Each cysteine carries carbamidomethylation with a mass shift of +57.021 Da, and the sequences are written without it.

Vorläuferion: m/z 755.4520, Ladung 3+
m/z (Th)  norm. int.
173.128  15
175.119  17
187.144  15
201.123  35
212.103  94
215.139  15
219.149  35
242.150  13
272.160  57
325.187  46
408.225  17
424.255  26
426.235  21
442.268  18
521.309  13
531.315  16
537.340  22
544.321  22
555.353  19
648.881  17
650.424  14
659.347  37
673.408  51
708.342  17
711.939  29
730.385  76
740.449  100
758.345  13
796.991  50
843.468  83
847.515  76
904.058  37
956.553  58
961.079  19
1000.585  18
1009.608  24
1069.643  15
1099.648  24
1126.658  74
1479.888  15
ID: FVPNITIGPLIVEALRPVTSK [0.99]
Theoretical neutral mass: 2263.3304 Da | Mass error: +1.7 ppm | Backbone bonds with an ion: 10 of 20 | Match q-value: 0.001 | Observed mass: 2263.334 Da | Order not fixed by the main ion series: F1-V2, P9-I11, E13-R16, P17-K21
Ion assignments: 531.315 is y5; 1000.585 is y9; 1099.648 is y10; 711.939 is y13++; 1479.888 is y14; 740.449 is y14++; 796.991 is y15++; 847.515 is y16++; 904.058 is y17++; 961.079 is y18++; 1009.608 is y19++; 673.408 is y19+++; 219.149 is a2; 272.160 is TIG internal; 325.187 is PNI internal; 424.255 is VPNI internal; 426.235 is PNIT internal; 442.268 is NITI internal

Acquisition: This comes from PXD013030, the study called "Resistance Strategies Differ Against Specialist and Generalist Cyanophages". Recorded for this sample: organism: Synechococcus; treatment: cyanophage infection. The proteins underwent trypsin digestion. Fragment spectra were generated by HCD and measured on Q Exactive.